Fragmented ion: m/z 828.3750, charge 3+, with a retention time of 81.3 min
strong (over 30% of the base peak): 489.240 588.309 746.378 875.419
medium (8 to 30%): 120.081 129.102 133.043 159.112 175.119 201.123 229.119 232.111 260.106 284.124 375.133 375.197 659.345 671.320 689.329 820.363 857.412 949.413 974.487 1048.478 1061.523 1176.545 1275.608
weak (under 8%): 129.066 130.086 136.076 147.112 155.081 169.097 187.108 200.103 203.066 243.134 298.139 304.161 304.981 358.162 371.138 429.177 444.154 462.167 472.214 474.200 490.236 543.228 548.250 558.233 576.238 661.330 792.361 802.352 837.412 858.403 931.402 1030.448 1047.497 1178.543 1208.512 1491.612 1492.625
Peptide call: AGAGN[+0.9840]GFLMEVC[+57.0215]VDSVESAVNAER, probability 95%
Theoretical neutral mass: 2482.1104 Da; Share of listed intensity explained: 87%; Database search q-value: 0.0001; Protein's organism: Mus musculus
Matched peaks: immonium F (120.081), b2 (129.066), immonium C(cam) (133.043), internal SV-28 (159.112), internal SV-18 (169.097), y1 (175.119), internal SV (187.108), b3 (200.103), internal EV-28 (201.123), internal DS (203.066), internal EV (229.119), internal VC[+57.0215]-28 (232.111), internal VC[+57.0215] (260.106), y2 (304.161), internal C[+57.0215]VD (375.133), y3 (375.197), internal C[+57.0215]VDS (462.167), y4-17 (472.214), internal VC[+57.0215]VD (474.200), y4 (489.240), b7-18 (558.233), b7 (576.238), y5 (588.309), y6 (659.345), a8 (661.330), b8-18 (671.320), b8 (689.329), y7 (746.378), b9-18 (802.352), b9 (820.363), y8-18 (857.412), y8 (875.419), b10-18 (931.402), b10 (949.413), y9 (974.487), b11 (1048.478), y10 (1061.523), y11 (1176.545), b12 (1208.512), y12 (1275.608), b15-18 (1491.612), b15-18 isotope (1492.625)

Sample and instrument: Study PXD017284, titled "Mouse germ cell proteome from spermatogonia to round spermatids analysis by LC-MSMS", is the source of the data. The sample under study is from Mus musculus. Sample conditions: material: male germ cells; time: round spermatids; fraction: fraction 1. Peptides were produced with trypsin as the protease. The instrument in this experiment was Q Exactive HF; ions were fragmented by HCD.